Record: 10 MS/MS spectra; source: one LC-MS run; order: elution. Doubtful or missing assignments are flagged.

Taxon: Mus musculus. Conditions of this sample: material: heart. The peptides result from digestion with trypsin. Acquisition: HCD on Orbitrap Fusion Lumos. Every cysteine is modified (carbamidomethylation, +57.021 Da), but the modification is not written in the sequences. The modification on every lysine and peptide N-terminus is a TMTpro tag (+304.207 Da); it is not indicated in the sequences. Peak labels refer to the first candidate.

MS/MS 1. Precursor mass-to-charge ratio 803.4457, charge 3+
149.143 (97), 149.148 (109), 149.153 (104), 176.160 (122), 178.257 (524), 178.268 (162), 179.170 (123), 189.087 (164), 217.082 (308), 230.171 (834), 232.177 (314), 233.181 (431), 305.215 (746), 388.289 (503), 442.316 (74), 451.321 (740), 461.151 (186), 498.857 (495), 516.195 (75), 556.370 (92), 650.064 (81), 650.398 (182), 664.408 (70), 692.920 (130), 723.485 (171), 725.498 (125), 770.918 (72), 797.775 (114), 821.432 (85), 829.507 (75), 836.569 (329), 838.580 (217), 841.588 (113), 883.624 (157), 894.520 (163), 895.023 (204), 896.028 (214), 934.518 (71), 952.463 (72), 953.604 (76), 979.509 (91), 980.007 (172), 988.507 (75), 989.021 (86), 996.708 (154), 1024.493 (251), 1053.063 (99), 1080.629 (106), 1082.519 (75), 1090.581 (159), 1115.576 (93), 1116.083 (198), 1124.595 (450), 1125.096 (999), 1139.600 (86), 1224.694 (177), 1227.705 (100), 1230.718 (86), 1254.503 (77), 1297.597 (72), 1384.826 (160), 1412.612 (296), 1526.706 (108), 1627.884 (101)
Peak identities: 451.321 (y1), 883.624 (y2), 442.316 (y2^2), 996.708 (y3), 498.857 (y3^2), 556.370 (y4^2), 1297.597 (b9), 979.509 (b12^2), 797.775 (precursor-NH3^3), 305.215 (intact tag), 980.007 (b12^2 13C)
Peptide call: ANMLSEAM[Oxidation]EDLKK
Conf.: about even
Next best: ANM[Oxidation]LSEAMEDLKK, less likely
Same sequence; the site is what is uncertain.

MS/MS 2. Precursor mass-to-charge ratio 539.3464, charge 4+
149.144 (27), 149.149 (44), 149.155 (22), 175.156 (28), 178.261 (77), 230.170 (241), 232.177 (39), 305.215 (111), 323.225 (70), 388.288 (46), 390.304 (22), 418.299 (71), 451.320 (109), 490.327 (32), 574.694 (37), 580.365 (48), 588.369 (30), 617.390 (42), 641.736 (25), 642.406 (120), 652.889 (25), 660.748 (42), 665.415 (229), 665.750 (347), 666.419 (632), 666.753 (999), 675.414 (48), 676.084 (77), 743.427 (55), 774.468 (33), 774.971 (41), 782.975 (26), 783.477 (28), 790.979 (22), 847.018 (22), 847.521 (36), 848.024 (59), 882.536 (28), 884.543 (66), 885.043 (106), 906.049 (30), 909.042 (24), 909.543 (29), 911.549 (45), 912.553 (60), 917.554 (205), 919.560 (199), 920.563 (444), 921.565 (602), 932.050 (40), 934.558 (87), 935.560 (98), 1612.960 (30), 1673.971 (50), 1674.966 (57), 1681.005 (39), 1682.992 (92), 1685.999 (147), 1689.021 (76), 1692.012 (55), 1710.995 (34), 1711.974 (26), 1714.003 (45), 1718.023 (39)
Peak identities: 451.320 (y1), 580.365 (y2), 743.427 (y3), 588.369 (y4^2), 652.889 (y5^2), 418.299 (b1), 490.327 (b3^2), 390.304 (a1), 305.215 (intact tag)
Peptide call: LKEKYEK
Conf.: highly likely

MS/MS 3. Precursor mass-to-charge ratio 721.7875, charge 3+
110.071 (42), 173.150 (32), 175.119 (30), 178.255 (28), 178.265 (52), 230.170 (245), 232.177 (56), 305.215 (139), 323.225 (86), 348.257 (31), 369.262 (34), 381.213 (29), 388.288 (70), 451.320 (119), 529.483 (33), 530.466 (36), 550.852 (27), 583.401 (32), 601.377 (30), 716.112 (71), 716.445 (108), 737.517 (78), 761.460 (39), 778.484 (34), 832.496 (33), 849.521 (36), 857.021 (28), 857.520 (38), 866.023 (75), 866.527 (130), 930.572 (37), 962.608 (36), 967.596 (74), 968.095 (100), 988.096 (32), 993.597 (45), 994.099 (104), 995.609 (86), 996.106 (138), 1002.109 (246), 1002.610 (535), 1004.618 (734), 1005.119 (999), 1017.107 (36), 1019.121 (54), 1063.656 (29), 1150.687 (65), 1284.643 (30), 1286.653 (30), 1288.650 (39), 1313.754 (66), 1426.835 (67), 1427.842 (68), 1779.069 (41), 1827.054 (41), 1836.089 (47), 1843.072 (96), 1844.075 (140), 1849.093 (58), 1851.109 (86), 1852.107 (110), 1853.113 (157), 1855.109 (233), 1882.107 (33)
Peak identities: 451.320 (y1), 778.484 (y4), 849.521 (y5), 962.608 (y6), 1063.656 (y7), 1150.687 (y8), 1313.754 (y9), 1426.835 (y10), 737.517 (b1), 369.262 (b1^2), 550.852 (b4^2), 601.377 (b5^2), 857.021 (b10^2), 761.460 (y4-NH3), 832.496 (y5-NH3), 716.112 (precursor-NH3^3), 305.215 (intact tag), 716.445 (precursor-NH3^3 13C), 857.520 (b10^2 13C), 1427.842 (y10 13C)
Peptide call: KIYSTLAGNRK
Conf.: highly likely

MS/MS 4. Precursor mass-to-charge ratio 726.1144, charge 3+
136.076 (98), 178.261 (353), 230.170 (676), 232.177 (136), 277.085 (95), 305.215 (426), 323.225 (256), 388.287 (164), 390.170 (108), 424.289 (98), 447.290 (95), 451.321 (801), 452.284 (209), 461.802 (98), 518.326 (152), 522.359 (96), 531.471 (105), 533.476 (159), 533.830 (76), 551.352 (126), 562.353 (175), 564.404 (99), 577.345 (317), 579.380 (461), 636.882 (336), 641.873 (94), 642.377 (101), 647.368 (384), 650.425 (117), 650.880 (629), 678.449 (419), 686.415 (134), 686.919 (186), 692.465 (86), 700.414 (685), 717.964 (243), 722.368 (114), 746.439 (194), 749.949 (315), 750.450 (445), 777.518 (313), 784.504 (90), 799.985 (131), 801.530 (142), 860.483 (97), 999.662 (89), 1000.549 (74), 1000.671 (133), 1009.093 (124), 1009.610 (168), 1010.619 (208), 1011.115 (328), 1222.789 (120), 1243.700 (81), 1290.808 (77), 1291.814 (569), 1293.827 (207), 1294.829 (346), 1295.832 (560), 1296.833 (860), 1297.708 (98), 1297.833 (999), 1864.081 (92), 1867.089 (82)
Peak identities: 451.321 (y1), 579.380 (y2), 678.449 (y3), 777.518 (y4), 461.802 (b4^2), 533.830 (b6^2), 577.345 (b7^2), 650.880 (b8^2), 700.414 (b9^2), 749.949 (b10^2), 562.353 (y2-NH3), 641.873 (b8-H2O^2), 305.215 (intact tag), 642.377 (b8-H2O^2 13C), 750.450 (b10^2 13C)
Peptide call: GKGASGSFVVVQK
Conf.: almost certain

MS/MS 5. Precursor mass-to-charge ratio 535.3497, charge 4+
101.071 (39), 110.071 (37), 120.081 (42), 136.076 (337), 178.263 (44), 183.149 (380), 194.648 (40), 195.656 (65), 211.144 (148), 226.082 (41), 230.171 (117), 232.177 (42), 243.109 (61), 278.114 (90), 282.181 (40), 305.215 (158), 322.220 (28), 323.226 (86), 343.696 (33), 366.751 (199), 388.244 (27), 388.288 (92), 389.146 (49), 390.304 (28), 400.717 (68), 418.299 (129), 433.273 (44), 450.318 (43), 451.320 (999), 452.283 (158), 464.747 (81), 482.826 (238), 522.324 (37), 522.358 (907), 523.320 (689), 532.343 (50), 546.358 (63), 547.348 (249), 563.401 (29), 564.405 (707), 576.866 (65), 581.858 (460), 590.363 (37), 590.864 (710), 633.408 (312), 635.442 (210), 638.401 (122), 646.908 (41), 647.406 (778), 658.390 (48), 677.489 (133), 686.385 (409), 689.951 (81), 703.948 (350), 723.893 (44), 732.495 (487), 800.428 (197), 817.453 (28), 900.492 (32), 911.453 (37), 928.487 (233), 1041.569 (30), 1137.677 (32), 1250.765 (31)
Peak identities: 451.320 (y1), 522.358 (y2), 635.442 (y3), 732.495 (y4), 366.751 (y4^2), 418.299 (b1), 532.343 (b2), 482.826 (b3^2), 547.348 (b4^2), 590.864 (b5^2), 647.406 (b6^2), 703.948 (b7^2), 581.858 (b5-H2O^2), 638.401 (b6-H2O^2), 390.304 (a1), 183.149 (LP-CO internal), 211.144 (LP internal), 282.181 (PIA internal), 305.215 (intact tag)
Peptide call: INKESLLPIAK
Conf.: almost certain

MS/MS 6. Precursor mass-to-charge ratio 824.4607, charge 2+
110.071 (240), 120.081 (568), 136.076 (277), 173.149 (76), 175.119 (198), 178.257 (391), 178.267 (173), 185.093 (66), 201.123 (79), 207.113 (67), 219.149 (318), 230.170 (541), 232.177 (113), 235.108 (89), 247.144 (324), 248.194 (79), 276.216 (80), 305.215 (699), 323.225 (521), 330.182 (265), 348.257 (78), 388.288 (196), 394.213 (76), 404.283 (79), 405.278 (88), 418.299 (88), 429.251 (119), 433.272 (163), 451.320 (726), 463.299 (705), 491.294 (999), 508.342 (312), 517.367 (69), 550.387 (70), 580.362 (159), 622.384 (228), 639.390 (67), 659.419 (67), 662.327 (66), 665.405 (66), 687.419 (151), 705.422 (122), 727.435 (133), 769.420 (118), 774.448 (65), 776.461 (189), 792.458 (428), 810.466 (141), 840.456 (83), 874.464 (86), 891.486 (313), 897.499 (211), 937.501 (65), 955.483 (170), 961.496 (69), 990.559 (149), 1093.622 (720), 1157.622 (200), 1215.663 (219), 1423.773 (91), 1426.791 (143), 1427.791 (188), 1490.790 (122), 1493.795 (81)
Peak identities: 451.320 (y1), 580.362 (y2), 727.435 (y3), 874.464 (y4), 961.496 (y5), 1157.622 (y7), 491.294 (b1), 687.419 (b3), 774.448 (b4), 810.466 (y4-CH4SO), 897.499 (y5-CH4SO), 1093.622 (y7-CH4SO), 463.299 (a1), 659.419 (a3), 792.458 (precursor-CH4SO^2), 120.081 (Imm-F), 305.215 (intact tag)
Peptide call: WPVSM[Oxidation]FEK
Conf.: almost certain

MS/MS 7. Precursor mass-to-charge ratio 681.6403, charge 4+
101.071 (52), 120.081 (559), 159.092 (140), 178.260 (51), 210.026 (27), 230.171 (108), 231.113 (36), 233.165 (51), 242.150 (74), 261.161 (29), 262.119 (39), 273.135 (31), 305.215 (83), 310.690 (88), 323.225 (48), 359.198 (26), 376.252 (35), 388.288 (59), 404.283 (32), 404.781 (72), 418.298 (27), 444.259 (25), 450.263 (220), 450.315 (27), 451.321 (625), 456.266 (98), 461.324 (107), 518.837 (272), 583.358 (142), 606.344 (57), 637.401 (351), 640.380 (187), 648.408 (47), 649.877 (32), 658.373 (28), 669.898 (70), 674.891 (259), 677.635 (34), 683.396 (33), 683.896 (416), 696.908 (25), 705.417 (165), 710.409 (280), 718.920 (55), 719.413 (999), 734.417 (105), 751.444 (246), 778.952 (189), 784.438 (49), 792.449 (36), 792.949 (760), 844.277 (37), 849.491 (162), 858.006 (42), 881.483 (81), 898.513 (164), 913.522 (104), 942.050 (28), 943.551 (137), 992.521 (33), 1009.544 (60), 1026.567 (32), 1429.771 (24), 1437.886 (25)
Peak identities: 451.321 (y1), 637.401 (y2), 751.444 (y3), 898.513 (y4), 1026.567 (y5), 376.252 (b1), 404.781 (b2^2), 461.324 (b3^2), 518.837 (b4^2), 583.358 (b5^2), 640.380 (b6^2), 683.896 (b7^2), 719.413 (b8^2), 792.949 (b9^2), 849.491 (b10^2), 913.522 (b11^2), 310.690 (y2-NH3^2), 734.417 (y3-NH3), 881.483 (y4-NH3), 1009.544 (y5-NH3), 674.891 (b7-H2O^2), 710.409 (b8-H2O^2), 784.438 (b9-NH3^2), 233.165 (FL-CO internal), 242.150 (LQ internal), 261.161 (FL internal), 262.119 (FN internal), 101.071 (Imm-Q), 120.081 (Imm-F), 159.092 (Imm-W), 305.215 (intact tag)
Peptide call: AKLDENSAFLQFNWK
Conf.: almost certain

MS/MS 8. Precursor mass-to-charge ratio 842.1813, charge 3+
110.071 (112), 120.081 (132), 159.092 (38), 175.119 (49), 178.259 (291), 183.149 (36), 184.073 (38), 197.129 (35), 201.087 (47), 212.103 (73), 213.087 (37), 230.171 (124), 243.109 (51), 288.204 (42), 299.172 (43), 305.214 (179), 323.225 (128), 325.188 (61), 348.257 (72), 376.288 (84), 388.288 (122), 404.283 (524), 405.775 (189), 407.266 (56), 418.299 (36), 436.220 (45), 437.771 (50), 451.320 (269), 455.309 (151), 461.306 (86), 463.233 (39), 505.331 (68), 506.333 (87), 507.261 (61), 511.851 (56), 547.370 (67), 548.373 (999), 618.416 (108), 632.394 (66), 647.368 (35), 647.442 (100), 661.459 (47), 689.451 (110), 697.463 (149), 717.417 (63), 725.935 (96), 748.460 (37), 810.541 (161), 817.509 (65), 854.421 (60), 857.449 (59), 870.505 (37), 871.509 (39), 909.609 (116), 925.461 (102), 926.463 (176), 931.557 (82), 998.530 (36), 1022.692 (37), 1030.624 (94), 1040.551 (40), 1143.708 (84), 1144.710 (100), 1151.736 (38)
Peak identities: 451.320 (y1), 548.373 (y2), 647.442 (y3), 404.283 (b1), 697.463 (b4), 810.541 (b5), 909.609 (b6), 1022.692 (b7), 1151.736 (b8), 376.288 (a1), 299.172 (QGL internal), 407.266 (PPVI internal), 506.333 (PPVIV internal), 159.092 (Imm-W), 305.214 (intact tag)
Peptide call: VPPVIVLENQGLQWVPK
Conf.: almost certain

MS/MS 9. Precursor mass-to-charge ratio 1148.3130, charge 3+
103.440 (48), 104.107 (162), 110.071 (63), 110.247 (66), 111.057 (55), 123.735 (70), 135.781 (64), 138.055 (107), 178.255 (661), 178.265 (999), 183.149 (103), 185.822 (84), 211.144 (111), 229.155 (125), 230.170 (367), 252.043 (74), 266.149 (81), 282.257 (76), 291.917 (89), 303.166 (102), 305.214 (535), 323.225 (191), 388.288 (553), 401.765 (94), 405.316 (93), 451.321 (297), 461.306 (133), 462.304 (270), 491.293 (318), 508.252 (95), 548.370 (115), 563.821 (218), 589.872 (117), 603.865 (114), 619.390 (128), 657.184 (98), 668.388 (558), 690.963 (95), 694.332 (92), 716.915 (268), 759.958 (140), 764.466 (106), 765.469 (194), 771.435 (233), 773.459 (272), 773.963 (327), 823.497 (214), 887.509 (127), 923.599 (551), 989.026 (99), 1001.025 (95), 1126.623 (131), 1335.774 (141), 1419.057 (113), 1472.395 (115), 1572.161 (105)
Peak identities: 229.155 (y2), 491.293 (b1), 923.599 (b2), 462.304 (b2^2), 603.865 (b4^2), 1335.774 (b5), 668.388 (b5^2), 716.915 (b6^2), 773.459 (b7^2), 887.509 (b9^2), 211.144 (y2-H2O), 266.149 (PPA internal), 508.252 (PPANQ internal), 694.332 (PPANQW internal), 305.214 (intact tag), 773.963 (b7^2 13C)
Peptide call: WKPWEPLVEEPPANQWKWPI
Conf.: highly likely

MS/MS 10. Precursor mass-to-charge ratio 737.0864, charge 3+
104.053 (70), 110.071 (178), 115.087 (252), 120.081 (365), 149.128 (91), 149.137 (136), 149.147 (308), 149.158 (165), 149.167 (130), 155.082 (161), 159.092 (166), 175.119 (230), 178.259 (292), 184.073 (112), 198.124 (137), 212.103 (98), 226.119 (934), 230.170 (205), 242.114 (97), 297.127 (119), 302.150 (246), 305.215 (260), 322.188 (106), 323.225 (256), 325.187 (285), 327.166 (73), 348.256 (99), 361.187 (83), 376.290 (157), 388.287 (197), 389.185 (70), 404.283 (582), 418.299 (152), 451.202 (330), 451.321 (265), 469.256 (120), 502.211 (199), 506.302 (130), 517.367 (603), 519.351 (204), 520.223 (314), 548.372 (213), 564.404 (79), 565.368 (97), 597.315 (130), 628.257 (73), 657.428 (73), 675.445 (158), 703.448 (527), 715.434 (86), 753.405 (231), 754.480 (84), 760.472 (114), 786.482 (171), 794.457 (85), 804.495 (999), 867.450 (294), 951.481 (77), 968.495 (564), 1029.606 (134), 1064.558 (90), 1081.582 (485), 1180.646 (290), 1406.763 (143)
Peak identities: 175.119 (y1), 322.188 (y2), 469.256 (y3), 597.315 (y4), 753.405 (y6), 867.450 (y7), 968.495 (y8), 1081.582 (y9), 1180.646 (y10), 404.283 (b1), 517.367 (b2), 703.448 (b3), 804.495 (b4), 1029.606 (b6), 1064.558 (y9-NH3), 786.482 (b4-H2O), 376.290 (a1), 198.124 (PQ-CO internal), 226.119 (PQ internal), 325.187 (PQV internal), 327.166 (TPQ internal), 120.081 (Imm-F), 159.092 (Imm-W), 305.215 (intact tag)
Peptide call: VLWTPQVLTNGVQFFR
Conf.: almost certain